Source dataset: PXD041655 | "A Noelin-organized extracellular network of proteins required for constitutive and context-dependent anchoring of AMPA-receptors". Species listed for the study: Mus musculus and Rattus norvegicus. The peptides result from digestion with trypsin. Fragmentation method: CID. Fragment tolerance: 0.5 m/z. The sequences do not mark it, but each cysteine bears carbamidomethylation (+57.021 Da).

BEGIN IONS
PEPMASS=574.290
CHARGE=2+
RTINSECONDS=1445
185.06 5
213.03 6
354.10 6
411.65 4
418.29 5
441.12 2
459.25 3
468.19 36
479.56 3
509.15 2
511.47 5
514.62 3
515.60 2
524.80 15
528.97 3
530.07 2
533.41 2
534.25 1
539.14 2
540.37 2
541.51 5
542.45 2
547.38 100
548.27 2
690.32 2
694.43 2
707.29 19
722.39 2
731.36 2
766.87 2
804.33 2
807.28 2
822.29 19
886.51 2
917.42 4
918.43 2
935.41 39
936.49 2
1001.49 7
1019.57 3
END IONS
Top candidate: VILDCERDK
Estimated probability: 0.99
Other contenders: none
Modifications: only the fixed ones
Molecular formula: C47H82N14O17S
Monoisotopic mass: 1146.5703 Da
Intensity explained: 86%
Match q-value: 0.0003
Precursor neutral mass: 1146.565 Da
Fragment matches:
y3 +RDK: 418.29
y4 +E: 547.38
y5 +C: 707.29
y5²⁺: 354.10
y6 +D: 822.29
y6²⁺: 411.65
y7 +L: 935.41
y7²⁺: 468.19
y8²⁺ +I: 524.80
b2 +VI: 213.03
b4 +LD: 441.12
b7 +CER: 886.51
b8 +D: 1001.49
y6-H2O: 804.33
y7-H2O: 917.42
y7-H2O²⁺: 459.25
a2: 185.06
y4 13C: 548.27
y7 13C: 936.49